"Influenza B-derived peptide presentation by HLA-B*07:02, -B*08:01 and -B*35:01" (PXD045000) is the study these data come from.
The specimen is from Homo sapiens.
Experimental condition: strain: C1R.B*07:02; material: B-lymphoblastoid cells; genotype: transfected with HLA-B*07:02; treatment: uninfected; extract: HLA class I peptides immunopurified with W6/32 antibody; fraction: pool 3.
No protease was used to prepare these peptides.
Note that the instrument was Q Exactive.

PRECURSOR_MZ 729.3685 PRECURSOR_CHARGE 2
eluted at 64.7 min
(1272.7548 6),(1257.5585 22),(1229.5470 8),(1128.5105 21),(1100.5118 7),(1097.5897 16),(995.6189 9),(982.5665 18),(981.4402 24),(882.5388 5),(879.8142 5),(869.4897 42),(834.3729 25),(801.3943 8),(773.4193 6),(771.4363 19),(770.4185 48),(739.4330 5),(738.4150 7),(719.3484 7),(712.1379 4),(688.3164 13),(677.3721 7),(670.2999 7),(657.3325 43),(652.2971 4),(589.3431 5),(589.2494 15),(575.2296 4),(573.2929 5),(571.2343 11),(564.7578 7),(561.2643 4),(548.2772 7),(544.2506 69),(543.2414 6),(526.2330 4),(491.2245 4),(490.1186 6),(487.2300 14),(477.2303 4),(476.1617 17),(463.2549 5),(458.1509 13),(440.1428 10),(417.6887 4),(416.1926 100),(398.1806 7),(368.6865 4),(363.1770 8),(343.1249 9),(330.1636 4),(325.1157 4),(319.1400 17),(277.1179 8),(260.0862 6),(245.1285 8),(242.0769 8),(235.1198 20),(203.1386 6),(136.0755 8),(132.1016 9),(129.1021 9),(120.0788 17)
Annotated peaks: 136.0755 [Imm-Y] | 235.1198 [int(PH)] | 242.0769 [b3-H2O] | 260.0862 [b3] | 319.1400 [y2] | 330.1636 [int(TDL)] | 343.1249 [b4-H2O] | 363.1770 [int(GAPH)] | 398.1806 [y3-H2O] | 416.1926 [y3] | 458.1509 [b5-H2O] | 476.1617 [b5] | 487.2300 [y4] | 544.2506 [y5] | 571.2343 [b6-H2O] | 589.2494 [b6] | 657.3325 [y6] | 670.2999 [b7-H2O] | 688.3164 [b7] | 770.4185 [y7] | 801.3943 [b8] | 869.4897 [y8] | 982.5665 [y9] | 1097.5897 [y10]
Putative peptide: DGSTDLVLIGAPHY (prob. 99%)
Modified residues: none
Chemical formula: C65H100N16O22
Theoretical neutral mass: 1456.7198 Da
Error: +1.8 ppm
Intensity explained: 61%
Bond coverage: 10 of 13
From protein: Integrin alpha-X (ITGAX, P20702)
Protein's organism: Homo sapiens
Looks chimeric with: SPRSYQDFFEAI, charge 2, m/z 730.35; its peaks: 132.1016 [y1] | 203.1386 [y2] | 719.3484 [b6] | 834.3729 [b7] | 981.4402 [b8] | 1128.5105 [b9] | 1257.5585 [b10]